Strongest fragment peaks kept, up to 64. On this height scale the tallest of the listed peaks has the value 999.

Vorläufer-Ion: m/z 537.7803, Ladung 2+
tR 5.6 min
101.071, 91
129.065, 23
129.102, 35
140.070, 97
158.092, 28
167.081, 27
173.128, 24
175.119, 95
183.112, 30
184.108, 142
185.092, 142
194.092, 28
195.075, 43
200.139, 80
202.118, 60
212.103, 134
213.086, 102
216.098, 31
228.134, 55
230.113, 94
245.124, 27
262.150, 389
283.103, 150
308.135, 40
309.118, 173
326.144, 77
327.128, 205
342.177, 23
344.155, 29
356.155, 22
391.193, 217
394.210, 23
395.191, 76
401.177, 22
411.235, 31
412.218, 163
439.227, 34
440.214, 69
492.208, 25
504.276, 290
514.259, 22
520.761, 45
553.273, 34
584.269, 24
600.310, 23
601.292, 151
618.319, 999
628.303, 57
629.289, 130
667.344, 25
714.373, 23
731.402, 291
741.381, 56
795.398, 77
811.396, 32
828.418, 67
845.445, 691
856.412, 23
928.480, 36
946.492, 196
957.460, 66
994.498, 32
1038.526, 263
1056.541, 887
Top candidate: QTNINLESR - 0.99
Mods: none; Theoretical neutral mass: 1073.5465 Da; Matched intensity: 62%; Backbone bonds with an ion: 8 of 8; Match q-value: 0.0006; Precursor neutral mass: 1073.546 Da
Ions assigned:
101.071, 91 (a1)
129.065, 23 (?)
129.102, 35 (?)
140.070, 97 (?)
158.092, 28 (y1-NH3)
167.081, 27 (?)
173.128, 24 (?)
175.119, 95 (y1)
183.112, 30 (?)
184.108, 142 (?)
185.092, 142 (?)
194.092, 28 (?)
195.075, 43 (?)
200.139, 80 (int(NI-CO))
202.118, 60 (a2)
212.103, 134 (b2-H2O)
213.086, 102 (b2-NH3)
216.098, 31 (int(TN))
228.134, 55 (int(NI))
230.113, 94 (b2)
245.124, 27 (y2-NH3)
262.150, 389 (y2)
283.103, 150 (?)
308.135, 40 (?)
309.118, 173 (?)
326.144, 77 (b3-H2O)
327.128, 205 (b3-NH3)
342.177, 23 (int(NIN))
344.155, 29 (b3)
356.155, 22 (?)
391.193, 217 (y3)
394.210, 23 (?)
395.191, 76 (?)
401.177, 22 (?)
411.235, 31 (?)
412.218, 163 (?)
439.227, 34 (b4-H2O)
440.214, 69 (b4-NH3)
492.208, 25 (?)
504.276, 290 (y4)
514.259, 22 (?)
520.761, 45 (?)
553.273, 34 (b5-H2O)
584.269, 24 (?)
600.310, 23 (y5-H2O)
601.292, 151 (y5-NH3)
618.319, 999 (y5)
628.303, 57 (?)
629.289, 130 (?)
667.344, 25 (b6-NH3)
714.373, 23 (y6-NH3)
731.402, 291 (y6)
741.381, 56 (?)
795.398, 77 (b7-H2O)
811.396, 32 (?)
828.418, 67 (y7-NH3)
845.445, 691 (y7)
856.412, 23 (?)
928.480, 36 (y8-H2O)
946.492, 196 (y8)
957.460, 66 (?)
994.498, 32 (?)
1038.526, 263 (?)
1056.541, 887 (?)

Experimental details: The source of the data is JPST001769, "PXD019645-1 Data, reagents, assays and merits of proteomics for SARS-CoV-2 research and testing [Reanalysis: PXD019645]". Digestion: trypsin. MS instrument: Orbitrap Fusion Lumos.